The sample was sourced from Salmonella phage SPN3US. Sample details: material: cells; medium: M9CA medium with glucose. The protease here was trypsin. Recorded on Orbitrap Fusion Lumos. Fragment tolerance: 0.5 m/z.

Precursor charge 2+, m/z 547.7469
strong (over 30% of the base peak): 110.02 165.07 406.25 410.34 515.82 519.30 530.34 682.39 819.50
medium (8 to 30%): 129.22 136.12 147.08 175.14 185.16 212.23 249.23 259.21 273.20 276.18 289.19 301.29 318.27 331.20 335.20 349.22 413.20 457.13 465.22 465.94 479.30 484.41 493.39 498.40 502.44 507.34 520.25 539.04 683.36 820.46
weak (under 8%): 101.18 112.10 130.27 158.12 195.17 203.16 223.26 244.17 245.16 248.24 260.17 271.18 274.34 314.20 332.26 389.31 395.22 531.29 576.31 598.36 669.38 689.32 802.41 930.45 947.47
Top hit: M[Oxidation]QHYLAC[Carbamidomethyl]R, probability 99%
Molecular formula: C45H71N15O13S2; Mass error: -0.4 ppm; Intensity explained: 57%; Source protein: Uncharacterized protein (SPN3US_0098, G5DEJ1); Protein positions: 160-167; Measured neutral mass: 1093.479 Da
Fragment matches: 175.14 [y1] | 335.20 [y2] | 406.25 [y3] | 519.30 [y4] | 682.39 [y5] | 819.50 [y6] | 410.34 [y6++] | 947.47 [y7] | 276.18 [b2] | 413.20 [b3] | 576.31 [b4] | 689.32 [b5] | 158.12 [y1-NH3] | 318.27 [y2-NH3] | 802.41 [y6-NH3] | 930.45 [y7-NH3] | 259.21 [b2-NH3] | 395.22 [b3-H2O] | 248.24 [a2] | 539.04 [precursor-H2O++] | 110.02 [immonium H] | 136.12 [immonium Y] | 520.25 [y4 isotope] | 683.36 [y5 isotope] | 820.46 [y6 isotope]